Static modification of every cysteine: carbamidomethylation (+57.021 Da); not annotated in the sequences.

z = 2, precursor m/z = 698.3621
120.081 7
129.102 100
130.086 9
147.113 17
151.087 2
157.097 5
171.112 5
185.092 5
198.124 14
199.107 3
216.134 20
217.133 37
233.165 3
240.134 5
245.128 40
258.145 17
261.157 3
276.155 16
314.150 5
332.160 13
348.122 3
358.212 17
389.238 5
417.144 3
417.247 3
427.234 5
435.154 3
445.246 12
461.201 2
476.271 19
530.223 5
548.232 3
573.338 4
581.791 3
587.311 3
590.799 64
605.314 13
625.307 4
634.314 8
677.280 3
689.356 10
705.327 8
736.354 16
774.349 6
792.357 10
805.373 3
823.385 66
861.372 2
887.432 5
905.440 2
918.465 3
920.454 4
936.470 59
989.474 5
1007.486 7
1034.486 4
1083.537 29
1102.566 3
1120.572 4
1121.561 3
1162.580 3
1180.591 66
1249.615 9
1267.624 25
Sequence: KSPFLSMESIEK
P(correct): 99%
Chemical formula: C62H102N14O20S
Calculated monoisotopic mass: 1394.7116 Da
Precursor error: -1.4 ppm
Explained intensity: 91%
Bond coverage: 11 of 11
Precursor neutral mass: 1394.710 Da
Order not shown by the fragments: none
Peaks accounted for:
- 120.081: immonium F
- 129.102: y(1)-H2O
- 130.086: y(1)-NH3
- 147.113: y(1)
- 157.097: internal SP-CO
- 185.092: internal SP
- 198.124: b(2)-H2O
- 199.107: b(2)-NH3
- 216.134: b(2)
- 217.133: internal PF-CO
- 233.165: internal FL-CO
- 245.128: internal PF
- 258.145: y(2)-H2O
- 261.157: internal FL
- 276.155: y(2)
- 314.150: internal SPF-H2O
- 332.160: internal SPF
- 348.122: internal SME
- 358.212: internal PFL
- 389.238: y(3)
- 435.154: internal SMES
- 445.246: internal SPFL
- 476.271: y(4)
- 573.338: b(5)
- 581.791: y(10)-H2O++
- 590.799: y(10)++
- 605.314: y(5)
- 625.307: b(11)++
- 634.314: y(11)++
- 689.356: p-H2O++
- 705.327: internal PFLSME
- 736.354: y(6)
- 805.373: y(7)-H2O
- 823.385: y(7)
- 918.465: y(8)-H2O
- 920.454: b(8)
- 936.470: y(8)
- 989.474: b(9)-H2O
- 1007.486: b(9)
- 1083.537: y(9)
- 1102.566: b(10)-H2O
- 1120.572: b(10)
- 1162.580: y(10)-H2O
- 1180.591: y(10)
- 1249.615: b(11)
- 1267.624: y(11)

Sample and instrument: Experimental condition: run type: standard. The method of fragmentation was HCD. The peptides are synthetic standards.